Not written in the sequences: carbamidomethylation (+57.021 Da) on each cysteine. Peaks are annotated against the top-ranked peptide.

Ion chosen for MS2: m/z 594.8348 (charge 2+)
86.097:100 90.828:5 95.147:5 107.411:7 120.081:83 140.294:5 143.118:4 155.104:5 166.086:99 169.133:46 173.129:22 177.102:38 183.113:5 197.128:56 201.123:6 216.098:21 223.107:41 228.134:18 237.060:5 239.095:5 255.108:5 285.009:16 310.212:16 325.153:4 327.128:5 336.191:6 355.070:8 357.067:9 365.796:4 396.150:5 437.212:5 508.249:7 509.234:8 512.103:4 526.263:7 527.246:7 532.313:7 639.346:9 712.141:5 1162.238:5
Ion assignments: 166.09 is y1 +F, 223.11 is y2 +G, 336.19 is y3 +L, 532.31 is y5 +PV, 228.13 is b2 +LN, 526.26 is b6-18, 527.25 is b6-17, 639.35 is b7-18, 169.13 is int. PV-28, 173.13 is int. SI-28, 183.11 is int. SI-18, 197.13 is int. PV, 201.12 is int. SI, 216.10 is int. NT, 310.21 is int. IPV, 86.10 is imm(L/I), 120.08 is imm(F)
ID: LNTGASIPVLGF, 0.85
Modifications: none | Backbone bonds with an ion: 5 of 11 | From protein: Aldehyde reductase YPR1 (YPR1, Q12458) | Protein positions: 14-25 | Species: Saccharomyces cerevisiae | Observed mass: 1187.655 Da | Residues the ladder does not order: L1-N2, T3-I7, P8-V9

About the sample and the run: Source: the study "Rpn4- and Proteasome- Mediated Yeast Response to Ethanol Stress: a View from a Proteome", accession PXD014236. The analysed material came from Saccharomyces cerevisiae. Sample details: medium: YPD. Protease used: trypsin. The data come from Q Exactive HF.